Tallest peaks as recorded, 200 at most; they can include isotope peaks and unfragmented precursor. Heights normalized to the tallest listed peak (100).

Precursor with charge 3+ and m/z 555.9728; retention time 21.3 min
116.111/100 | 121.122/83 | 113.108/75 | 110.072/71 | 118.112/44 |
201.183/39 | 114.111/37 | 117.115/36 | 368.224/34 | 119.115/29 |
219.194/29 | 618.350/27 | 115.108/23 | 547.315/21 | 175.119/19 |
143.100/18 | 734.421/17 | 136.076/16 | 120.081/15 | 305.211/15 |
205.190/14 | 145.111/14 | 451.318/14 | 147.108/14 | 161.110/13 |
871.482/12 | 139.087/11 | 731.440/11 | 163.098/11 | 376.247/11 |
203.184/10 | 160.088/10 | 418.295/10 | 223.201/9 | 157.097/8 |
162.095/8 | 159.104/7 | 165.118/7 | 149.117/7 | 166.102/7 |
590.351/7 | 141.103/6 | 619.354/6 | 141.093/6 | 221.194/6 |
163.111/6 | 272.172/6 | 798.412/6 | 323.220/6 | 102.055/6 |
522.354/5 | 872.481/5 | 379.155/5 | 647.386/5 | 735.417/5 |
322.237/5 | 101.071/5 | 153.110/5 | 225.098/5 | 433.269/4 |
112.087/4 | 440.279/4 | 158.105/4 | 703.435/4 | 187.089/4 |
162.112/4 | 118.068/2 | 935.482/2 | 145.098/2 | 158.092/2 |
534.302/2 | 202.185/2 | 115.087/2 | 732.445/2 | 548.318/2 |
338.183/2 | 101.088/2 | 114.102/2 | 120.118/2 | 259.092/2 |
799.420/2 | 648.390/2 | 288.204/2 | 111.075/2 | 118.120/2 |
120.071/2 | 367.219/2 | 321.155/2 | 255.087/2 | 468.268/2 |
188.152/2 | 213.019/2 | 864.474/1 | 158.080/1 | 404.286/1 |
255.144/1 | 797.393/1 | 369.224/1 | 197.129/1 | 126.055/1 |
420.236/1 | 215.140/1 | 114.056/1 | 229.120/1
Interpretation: [iTRAQ8plex]-AGNAIHSLM[Oxidation]LYR [99%]
Molecular formula: C66[13C]7H120N21[15N]O20S | Calculated mass: 1664.8975 Da | Error: -0.6 ppm | Intensity explained: 61% | Bond coverage: 8 of 11 | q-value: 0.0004 | Order not fixed by the main ion series: S7-L10
Fragment assignments: 175.119 y1+, 338.183 y2+, 798.412 y6+, 935.482 y7+, 376.247 b1+, 433.269 b2+, 547.315 b3+, 618.350 b4+, 731.440 b5+, 158.092 y1-NH3+, 321.155 y2-NH3+, 534.302 y4-CH4SO+, 647.386 y5-CH4SO+, 734.421 y6-CH4SO+, 871.482 y7-CH4SO+, 110.072 imm(H), 112.087 imm(R-NH3), 136.076 imm(Y), 305.211 cleaved tag, 113.108 tag reporter, 114.102 tag reporter, 114.111 tag reporter, 115.108 tag reporter, 116.111 tag reporter, 117.115 tag reporter, 118.112 tag reporter, 118.120 tag reporter, 119.115 tag reporter, 120.118 tag reporter, 121.122 tag reporter, 111.075 imm(H) iso1, 548.318 b3+ iso1, 619.354 b4+ iso1, 648.390 y5-CH4SO+ iso1, 732.445 b5+ iso1, 799.420 y6+ iso1, 872.481 y7-CH4SO+ iso1

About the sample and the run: Taxonomy: Acanthochromis polyacanthus. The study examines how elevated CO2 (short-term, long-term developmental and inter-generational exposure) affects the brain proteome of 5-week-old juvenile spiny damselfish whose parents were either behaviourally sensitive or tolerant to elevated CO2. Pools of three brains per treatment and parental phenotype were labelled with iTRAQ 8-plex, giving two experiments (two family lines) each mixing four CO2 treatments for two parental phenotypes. The sample: material: whole brain; time: juvenile, 5 weeks old; extract: protein, tryptic peptides, SCX fractionated; mixed channels: control and elevated CO2 (short-term, long-term, inter-generational) for sensitive and tolerant parental phenotypes. Digestion was done with trypsin. Spectrometer: Q Exactive HF.